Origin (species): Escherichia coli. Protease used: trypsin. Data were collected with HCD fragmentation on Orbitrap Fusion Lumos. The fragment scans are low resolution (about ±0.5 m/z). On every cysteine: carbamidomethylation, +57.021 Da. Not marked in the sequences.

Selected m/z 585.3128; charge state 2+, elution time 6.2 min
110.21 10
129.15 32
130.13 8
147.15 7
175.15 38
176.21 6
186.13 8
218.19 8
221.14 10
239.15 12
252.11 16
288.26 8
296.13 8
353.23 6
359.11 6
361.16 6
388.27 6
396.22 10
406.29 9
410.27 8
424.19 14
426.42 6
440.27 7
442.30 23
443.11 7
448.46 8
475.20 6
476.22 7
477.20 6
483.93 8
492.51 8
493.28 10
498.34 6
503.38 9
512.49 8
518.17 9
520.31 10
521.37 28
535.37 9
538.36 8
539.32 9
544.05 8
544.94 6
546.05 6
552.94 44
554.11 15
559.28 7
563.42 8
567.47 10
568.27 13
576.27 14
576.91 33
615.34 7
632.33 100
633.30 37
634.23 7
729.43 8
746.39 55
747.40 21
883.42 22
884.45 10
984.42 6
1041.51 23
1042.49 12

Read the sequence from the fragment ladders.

The precursor is at m/z 585.3128, its charge is 2+, and its neutral mass is 1168.611 Da.

The y-ion series, read from the C-terminus, with a start of 19.018 (water plus a proton):
y1 175.15: +156.13 = R
y ion 535.37: +360.22 = a gap of unknown composition
y ion 632.33: +96.96 = P
y ion 746.39: +114.06 = N
y ion 883.42: +137.03 = H
y ion 984.42: +101.00 = T
y ion 1041.51: +57.09 = G
The whole peptide (MH+) lies 128.11 above the last y ion, matching K/Q

For the b series, read from the N-terminus and start from a proton (1.007):
b2 186.13: +185.12 = a gap consistent with A + N, or G + K/Q
b4 424.19: +238.06 = a gap consistent with H + T
b5 538.36: +114.17 = N

Reading, N- to C-terminus: (K/Q)GTHNP<gap 360.22>R (unresolved stretches are given as masses).

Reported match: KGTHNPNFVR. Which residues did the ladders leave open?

360.22: NFV, 360.180 by calculation
The peptide's calculated mass is 1168.610 Da.

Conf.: confident
Explained peaks: y1 at 175.15 | b2 at 186.13 | a4 at 396.22 | b4-18 at 406.29 | b4 at 424.19 | y7^2+ at 442.30 | y4-17 at 518.17 | b5-18 at 520.31 | y4 at 535.37 | b5 at 538.36 | parent-18^2+ at 576.27 | y5-17 at 615.34 | y5 at 632.33 | y5 M+1 at 633.30 | y6-17 at 729.43 | y6 at 746.39 | y6 M+1 at 747.40 | y7 at 883.42 | y7 M+1 at 884.45 | y8 at 984.42 | y9 at 1041.51 | y9 M+1 at 1042.49